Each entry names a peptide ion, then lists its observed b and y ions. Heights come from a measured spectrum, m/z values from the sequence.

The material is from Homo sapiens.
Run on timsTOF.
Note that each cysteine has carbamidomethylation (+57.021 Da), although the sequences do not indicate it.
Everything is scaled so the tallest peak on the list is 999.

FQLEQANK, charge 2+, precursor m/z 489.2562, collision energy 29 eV
261.1557	736	y(2)
276.1343	999	b(2)
332.1928	701	y(3)
389.2183	657	b(3)
460.2514	175	y(4)
518.2609	386	b(4)
589.2940	701	y(5)
702.3781	798	y(6)
717.3566	447	b(6)
830.4366	473	y(7)
831.3995	508	b(7)

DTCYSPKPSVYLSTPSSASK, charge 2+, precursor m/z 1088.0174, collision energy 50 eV
377.1125	999	b(3)
576.2988	523	y(6)
627.2079	616	b(5)
724.2607	878	b(6)
764.3785	831	y(8)

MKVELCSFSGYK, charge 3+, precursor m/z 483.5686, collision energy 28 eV
310.1761	874	y(2)
359.2112	366	b(3)
367.1976	526	y(3)
424.6840	651	y(7)++
454.2296	999	y(4)
481.2260	410	y(8)++
488.2537	446	b(4)
601.2980	669	y(5)
659.3290	990	y(11)++
688.3301	669	y(6)
848.3607	526	y(7)
848.4005	339	b(7)
961.4448	401	y(8)

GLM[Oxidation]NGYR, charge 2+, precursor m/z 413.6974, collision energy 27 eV
175.1190	340	y(1)
318.1482	591	b(3)
338.1823	350	y(2)
395.2037	549	y(3)
432.1911	999	b(4)
489.2126	398	b(5)
509.2467	575	y(4)
652.2759	173	b(6)

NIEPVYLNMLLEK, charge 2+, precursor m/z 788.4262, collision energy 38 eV
228.1343	583	b(2)
357.1768	583	b(3)
502.3235	999	y(4)
633.3640	375	y(5)
716.3614	308	b(6)
747.4069	866	y(6)
829.4454	325	b(7)
860.4910	400	y(7)
1023.5543	583	y(8)
1219.6755	250	y(10)

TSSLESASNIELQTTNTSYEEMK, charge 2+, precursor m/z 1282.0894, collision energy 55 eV
278.1533	572	y(2)
407.1959	650	y(3)
518.2457	737	b(5)
536.2385	659	y(4)
605.2777	466	b(6)
763.3469	495	b(8)
786.3339	999	y(6)
877.3898	281	b(9)
990.4738	621	b(10)
1119.5165	737	b(11)
1203.5198	359	y(10)
1331.5784	815	y(11)

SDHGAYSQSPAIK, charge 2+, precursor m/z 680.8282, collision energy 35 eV
331.2340	663	y(3)
340.1252	551	b(3)
428.2867	700	y(4)
468.1837	345	b(5)
515.3188	999	y(5)
631.2471	579	b(6)
718.2791	345	b(7)
730.4094	280	y(7)
846.3376	598	b(8)
893.4727	579	y(8)
933.3697	448	b(9)
964.5098	252	y(9)
1021.5313	420	y(10)
1101.4596	458	b(11)
1214.5437	299	b(12)

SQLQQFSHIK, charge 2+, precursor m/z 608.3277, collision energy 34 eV
216.0979	456	b(2)
329.1819	220	b(3)
397.2558	418	y(3)
457.2405	103	b(4)
484.2878	956	y(4)
585.2991	461	b(5)
631.3562	366	y(5)
759.4148	999	y(6)
819.3995	301	b(7)
887.4734	392	y(7)
956.4584	207	b(8)
1000.5574	323	y(8)
1069.5425	95	b(9)

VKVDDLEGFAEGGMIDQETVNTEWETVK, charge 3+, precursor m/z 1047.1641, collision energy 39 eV
347.2289	500	y(3)
476.2715	297	y(4)
537.7769	493	b(10)++
630.8090	554	b(12)++
659.3197	364	b(13)++
662.3508	257	y(5)
724.8400	999	b(14)++
791.3934	203	y(6)
799.4196	385	b(7)
838.8954	351	b(16)++
856.4411	250	b(8)
967.4460	466	b(18)++
1006.4840	304	y(8)
1068.9913	661	y(19)++
1074.5466	270	b(10)
1105.5524	419	y(9)
1171.0363	425	y(21)++
1317.6321	67	b(13)
1335.6427	331	y(11)

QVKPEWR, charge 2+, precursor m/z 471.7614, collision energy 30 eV
356.2292	153	b(3)
361.1983	722	y(2)
490.2408	354	y(3)
587.2936	999	y(4)
715.3886	401	y(5)
814.4570	43	y(6)

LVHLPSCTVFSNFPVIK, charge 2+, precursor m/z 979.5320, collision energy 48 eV
350.2187	999	b(3)
456.3181	426	y(4)
463.3027	674	b(4)
603.3865	713	y(5)
647.3875	619	b(6)
717.4294	70	y(6)
804.4614	403	y(7)
951.5298	232	y(8)
1151.6459	651	y(10)
1495.7614	372	y(13)

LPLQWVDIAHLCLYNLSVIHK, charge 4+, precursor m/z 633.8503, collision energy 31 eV
496.3242	640	y(4)
583.3562	534	y(5)
638.3661	343	b(5)
723.8818	686	b(12)++
780.4238	214	b(13)++
810.4832	739	y(7)
861.9554	999	b(14)++
948.0140	534	y(16)++

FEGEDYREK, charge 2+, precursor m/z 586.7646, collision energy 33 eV
277.1183	163	b(2)
334.1397	179	b(3)
432.2565	213	y(3)
578.2093	176	b(5)
595.3198	647	y(4)
710.3468	182	y(5)
839.3893	392	y(6)
896.4108	999	y(7)
897.3737	145	b(7)
1025.4534	123	y(8)
1026.4163	188	b(8)

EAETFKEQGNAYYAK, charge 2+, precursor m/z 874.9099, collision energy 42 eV
381.2133	999	y(3)
544.2766	472	y(4)
615.3137	889	y(5)
835.3832	209	b(7)
914.4366	198	y(8)
1043.4792	99	y(9)
1171.5742	527	y(10)
1368.6067	516	b(12)